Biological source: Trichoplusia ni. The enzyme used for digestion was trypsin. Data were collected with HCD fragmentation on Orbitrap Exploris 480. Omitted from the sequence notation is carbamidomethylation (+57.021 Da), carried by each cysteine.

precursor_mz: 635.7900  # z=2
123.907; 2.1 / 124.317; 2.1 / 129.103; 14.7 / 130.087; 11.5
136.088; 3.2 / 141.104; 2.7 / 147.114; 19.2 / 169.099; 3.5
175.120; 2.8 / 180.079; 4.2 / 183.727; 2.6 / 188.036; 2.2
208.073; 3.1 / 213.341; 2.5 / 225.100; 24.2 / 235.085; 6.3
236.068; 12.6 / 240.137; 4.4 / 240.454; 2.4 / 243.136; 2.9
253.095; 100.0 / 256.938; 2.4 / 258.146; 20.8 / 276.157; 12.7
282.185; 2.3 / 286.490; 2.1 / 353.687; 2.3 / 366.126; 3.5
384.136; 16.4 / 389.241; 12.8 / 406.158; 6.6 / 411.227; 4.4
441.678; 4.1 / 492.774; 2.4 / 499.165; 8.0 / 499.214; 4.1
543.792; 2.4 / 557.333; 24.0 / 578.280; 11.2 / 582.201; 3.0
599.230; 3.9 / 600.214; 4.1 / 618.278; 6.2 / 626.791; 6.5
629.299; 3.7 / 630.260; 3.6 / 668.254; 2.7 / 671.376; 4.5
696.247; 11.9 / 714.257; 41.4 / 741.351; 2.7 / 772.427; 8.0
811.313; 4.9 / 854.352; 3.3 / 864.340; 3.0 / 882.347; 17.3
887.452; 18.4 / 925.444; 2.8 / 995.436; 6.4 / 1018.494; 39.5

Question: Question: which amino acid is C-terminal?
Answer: Residue: lysine (K).

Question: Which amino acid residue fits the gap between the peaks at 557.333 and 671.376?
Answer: Here the gap is 114.043, a match for asparagine (N) with its residue mass of 114.043.

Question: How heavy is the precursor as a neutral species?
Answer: From (m/z − 1.00728) × 2 we get 1269.565 Da.

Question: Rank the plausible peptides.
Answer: DHMDTNPALEK, firm, 99%

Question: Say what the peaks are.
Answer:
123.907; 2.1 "?" / 124.317; 2.1 "?" / 129.103; 14.7 "y1-H2O" / 130.087; 11.5 "y1-NH3"
136.088; 3.2 "?" / 141.104; 2.7 "int. PA-CO" / 147.114; 19.2 "y1" / 169.099; 3.5 "int. PA"
175.120; 2.8 "?" / 180.079; 4.2 "?" / 183.727; 2.6 "?" / 188.036; 2.2 "?"
208.073; 3.1 "?" / 213.341; 2.5 "?" / 225.100; 24.2 "a2" / 235.085; 6.3 "b2-H2O"
236.068; 12.6 "?" / 240.137; 4.4 "?" / 240.454; 2.4 "?" / 243.136; 2.9 "int. LE"
253.095; 100.0 "b2" / 256.938; 2.4 "?" / 258.146; 20.8 "y2-H2O" / 276.157; 12.7 "y2"
282.185; 2.3 "int. PAL" / 286.490; 2.1 "?" / 353.687; 2.3 "?" / 366.126; 3.5 "b3-H2O"
384.136; 16.4 "b3" / 389.241; 12.8 "y3" / 406.158; 6.6 "b7++" / 411.227; 4.4 "int. PALE"
441.678; 4.1 "b8++" / 492.774; 2.4 "?" / 499.165; 8.0 "b4" / 499.214; 4.1 "?"
543.792; 2.4 "?" / 557.333; 24.0 "y5" / 578.280; 11.2 "y10++" / 582.201; 3.0 "b5-H2O"
599.230; 3.9 "?" / 600.214; 4.1 "b5" / 618.278; 6.2 "?" / 626.791; 6.5 "precursor-H2O++"
629.299; 3.7 "?" / 630.260; 3.6 "?" / 668.254; 2.7 "?" / 671.376; 4.5 "y6"
696.247; 11.9 "b6-H2O" / 714.257; 41.4 "b6" / 741.351; 2.7 "?" / 772.427; 8.0 "y7"
811.313; 4.9 "b7" / 854.352; 3.3 "a8" / 864.340; 3.0 "b8-H2O" / 882.347; 17.3 "b8"
887.452; 18.4 "y8" / 925.444; 2.8 "?" / 995.436; 6.4 "b9" / 1018.494; 39.5 "y9"

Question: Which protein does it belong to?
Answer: 60S acidic ribosomal protein P0 (LOC113492956, A0A7E5VDX7), residues 67 to 77.